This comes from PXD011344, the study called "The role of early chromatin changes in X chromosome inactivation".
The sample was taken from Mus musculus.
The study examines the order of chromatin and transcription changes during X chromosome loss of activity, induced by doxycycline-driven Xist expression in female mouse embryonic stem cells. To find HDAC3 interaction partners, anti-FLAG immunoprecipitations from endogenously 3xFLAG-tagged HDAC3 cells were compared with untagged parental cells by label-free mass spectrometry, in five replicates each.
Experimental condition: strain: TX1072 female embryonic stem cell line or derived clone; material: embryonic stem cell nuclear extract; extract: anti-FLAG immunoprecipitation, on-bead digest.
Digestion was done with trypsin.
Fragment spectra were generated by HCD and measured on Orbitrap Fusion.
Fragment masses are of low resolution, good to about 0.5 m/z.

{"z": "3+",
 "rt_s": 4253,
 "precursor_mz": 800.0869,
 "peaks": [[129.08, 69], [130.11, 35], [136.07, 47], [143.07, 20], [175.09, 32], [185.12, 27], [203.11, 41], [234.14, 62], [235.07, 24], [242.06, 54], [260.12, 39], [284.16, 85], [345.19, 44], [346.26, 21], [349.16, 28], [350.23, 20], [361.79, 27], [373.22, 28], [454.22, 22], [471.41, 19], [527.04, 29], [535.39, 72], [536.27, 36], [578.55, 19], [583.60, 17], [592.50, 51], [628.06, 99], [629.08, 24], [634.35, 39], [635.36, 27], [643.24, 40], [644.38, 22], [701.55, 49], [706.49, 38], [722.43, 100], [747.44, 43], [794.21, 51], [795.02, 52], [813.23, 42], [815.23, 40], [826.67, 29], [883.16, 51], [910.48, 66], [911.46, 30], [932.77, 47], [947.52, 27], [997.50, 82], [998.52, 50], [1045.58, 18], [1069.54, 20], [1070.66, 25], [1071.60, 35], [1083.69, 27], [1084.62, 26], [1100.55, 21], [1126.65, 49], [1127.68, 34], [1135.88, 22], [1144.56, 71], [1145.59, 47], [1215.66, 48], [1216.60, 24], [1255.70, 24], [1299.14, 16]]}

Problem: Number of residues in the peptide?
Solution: Peptide length = 20 residues.

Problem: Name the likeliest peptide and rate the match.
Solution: KETFHGLKELAFSYLVWDSK 99%

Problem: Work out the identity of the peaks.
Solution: 234.14 [y2] | 349.16 [y3] | 175.09 [y3++] | 535.39 [y4] | 634.35 [y5] | 747.44 [y6] | 910.48 [y7] | 997.50 [y8] | 1144.56 [y9] | 1215.66 [y10] | 1135.88 [y19++] | 643.24 [b5] | 471.41 [b8++] | 1070.66 [b9] | 592.50 [b10++] | 628.06 [b11++] | 701.55 [b12++] | 826.67 [b14++] | 883.16 [b15++] | 932.77 [b16++] | 722.43 [b18+++] | 1126.65 [b19++] | 129.08 [y1-H2O] | 794.21 [parent-H2O+++] | 136.07 [immonium Y] | 911.46 [y7 iso1] | 998.52 [y8 iso1] | 1145.59 [y9 iso1] | 1216.60 [y10 iso1]

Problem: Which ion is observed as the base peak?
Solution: Peak m/z 722.43 -> b18+++: the first 18 residues (KETFHGLKELAFSYLVWD), charge 3+.

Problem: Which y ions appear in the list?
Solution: y2, y3, y4, y5, y6, y7, y8, y9, y10 and y19.

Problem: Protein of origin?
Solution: LINE-1 type transposase domain-containing protein 1 (L1td1, Q587J6), residues 424 to 443.

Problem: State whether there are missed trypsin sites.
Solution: 2, after K1 and K8.